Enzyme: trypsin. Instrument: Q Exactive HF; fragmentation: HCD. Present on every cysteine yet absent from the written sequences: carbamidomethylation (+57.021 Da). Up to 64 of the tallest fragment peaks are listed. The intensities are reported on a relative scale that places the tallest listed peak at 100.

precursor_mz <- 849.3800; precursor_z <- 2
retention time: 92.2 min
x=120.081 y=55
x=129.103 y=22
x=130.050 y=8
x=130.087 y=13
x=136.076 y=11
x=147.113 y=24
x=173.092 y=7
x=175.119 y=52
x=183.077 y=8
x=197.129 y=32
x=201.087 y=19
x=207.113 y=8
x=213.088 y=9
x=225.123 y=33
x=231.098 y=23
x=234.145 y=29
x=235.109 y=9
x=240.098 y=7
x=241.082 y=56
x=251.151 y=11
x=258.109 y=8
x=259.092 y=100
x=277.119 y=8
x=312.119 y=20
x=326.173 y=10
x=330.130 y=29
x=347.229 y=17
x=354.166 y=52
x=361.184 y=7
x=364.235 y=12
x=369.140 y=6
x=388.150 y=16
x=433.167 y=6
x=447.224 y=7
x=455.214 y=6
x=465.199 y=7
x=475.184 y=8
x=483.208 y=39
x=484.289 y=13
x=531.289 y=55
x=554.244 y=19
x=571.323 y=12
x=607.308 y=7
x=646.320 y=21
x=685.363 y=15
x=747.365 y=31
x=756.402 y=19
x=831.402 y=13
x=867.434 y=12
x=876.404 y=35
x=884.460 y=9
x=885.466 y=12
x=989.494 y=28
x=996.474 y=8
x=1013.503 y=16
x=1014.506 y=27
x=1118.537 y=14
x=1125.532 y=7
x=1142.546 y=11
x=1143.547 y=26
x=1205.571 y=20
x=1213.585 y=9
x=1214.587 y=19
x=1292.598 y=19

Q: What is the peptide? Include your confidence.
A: EEFSSEIETN[Deamidated]GLGER
Estimated probability: 0.99

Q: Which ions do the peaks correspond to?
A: b_2 (259.092) | b_2-H2O (241.082) | imm F (120.081) | y_5 (531.289) | y_1 (175.119) | y_8 (876.404) | y_7 (747.365) | y_9 (989.494) | a_2 (231.098) | y_6 (646.320) | y_11 (1205.571) | y_12 (1292.598) | b_3-H2O (388.150) | y_10 (1118.537) | int(FS) (235.109) | b_4-H2O (475.184) | int(EF) (277.119) | int(FS-CO) (207.113) | y_3 (361.184)